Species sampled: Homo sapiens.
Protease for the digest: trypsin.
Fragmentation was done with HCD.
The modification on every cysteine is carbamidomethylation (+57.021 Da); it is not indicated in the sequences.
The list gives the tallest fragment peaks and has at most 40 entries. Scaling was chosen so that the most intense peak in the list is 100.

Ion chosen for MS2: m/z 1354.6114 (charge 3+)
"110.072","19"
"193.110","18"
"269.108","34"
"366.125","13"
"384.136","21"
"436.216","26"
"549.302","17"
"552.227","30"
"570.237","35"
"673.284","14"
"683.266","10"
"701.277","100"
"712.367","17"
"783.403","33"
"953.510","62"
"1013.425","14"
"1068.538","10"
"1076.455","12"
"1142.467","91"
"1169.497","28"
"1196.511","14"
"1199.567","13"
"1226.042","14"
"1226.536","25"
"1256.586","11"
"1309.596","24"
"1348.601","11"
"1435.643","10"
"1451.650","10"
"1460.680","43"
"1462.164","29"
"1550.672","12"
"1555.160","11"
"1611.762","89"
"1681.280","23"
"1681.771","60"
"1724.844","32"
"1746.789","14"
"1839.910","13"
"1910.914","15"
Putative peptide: HMDSVMPSQEPPVDDKNEDADLPSEETDGIAYISSSR
Match confidence: 90%
Next best: none in contention
Error: +8.2 ppm
Matched intensity: 89%
Backbone bonds with an ion: 17 of 36
Protein's organism: Homo sapiens
Order taken from the database: H1-M2, S4-V5, P7-Q9, P11-V13, D15-D19, A20-D21, P23-T27, G29-I30, S34-R37
Assignments: 436.216 -> y4, 549.302 -> y5 +I, 712.367 -> y6 +Y, 783.403 -> y7 +A, 953.510 -> y9 +GI, 1068.538 -> y10 +D, 1611.762 -> y15, 1724.844 -> y16 +L, 1910.914 -> y18 +AD, 1256.586 -> y23²⁺, 1460.680 -> y27²⁺, 1681.280 -> y31²⁺, 1746.789 -> y32²⁺ +M, 269.108 -> b2 +HM, 384.136 -> b3 +D, 570.237 -> b5 +SV, 701.277 -> b6 +M, 1013.425 -> b9 +PSQ, 1142.467 -> b10 +E, 1435.643 -> b13 +PPV, 1550.672 -> b14 +D, 1076.455 -> b19²⁺, 1169.497 -> b21²⁺ +AD, 1226.042 -> b22²⁺ +L, 1555.160 -> b28²⁺, 366.125 -> b3-H2O, 552.227 -> b5-H2O, 683.266 -> b6-H2O, 673.284 -> a6, 1348.601 -> prec-H2O³⁺, 110.072 -> H immonium, 1226.536 -> b22²⁺ iso1, 1681.771 -> y31²⁺ iso1